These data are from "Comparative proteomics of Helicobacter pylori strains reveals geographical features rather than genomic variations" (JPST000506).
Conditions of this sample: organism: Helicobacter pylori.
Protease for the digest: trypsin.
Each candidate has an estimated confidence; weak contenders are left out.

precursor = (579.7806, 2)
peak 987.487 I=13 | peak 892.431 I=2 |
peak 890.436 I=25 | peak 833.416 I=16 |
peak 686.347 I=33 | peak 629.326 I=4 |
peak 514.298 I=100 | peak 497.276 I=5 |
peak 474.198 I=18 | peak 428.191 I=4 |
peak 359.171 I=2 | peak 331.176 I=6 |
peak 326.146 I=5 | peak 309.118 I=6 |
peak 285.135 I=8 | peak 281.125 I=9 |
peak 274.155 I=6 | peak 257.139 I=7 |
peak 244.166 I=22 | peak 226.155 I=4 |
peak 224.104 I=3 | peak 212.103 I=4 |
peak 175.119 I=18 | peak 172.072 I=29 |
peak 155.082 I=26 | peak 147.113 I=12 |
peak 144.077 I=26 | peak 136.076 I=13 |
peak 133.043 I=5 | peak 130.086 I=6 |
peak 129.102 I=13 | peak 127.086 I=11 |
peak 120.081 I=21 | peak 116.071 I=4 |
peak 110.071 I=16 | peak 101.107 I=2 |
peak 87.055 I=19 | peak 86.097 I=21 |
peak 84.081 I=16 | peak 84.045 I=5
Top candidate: (+57.02)-GGPGFGDPIER [more likely than not]
Observed mass: 1157.547 Da
Peak annotations:
  84.045 imm(E-18)
  86.097 imm(L/I)
  87.055 a1
  120.081 imm(F)
  127.086 internal GP-28
  144.077 a2
  155.082 internal GP
  172.072 b2
  175.119 y1
  212.103 internal GPG
  326.146 b4
  359.171 internal GPGF
  474.198 internal PGFGD
  497.276 y4-17
  514.298 y4
  629.326 y5
  686.347 y6
  833.416 y7
  890.436 y8
  987.487 y9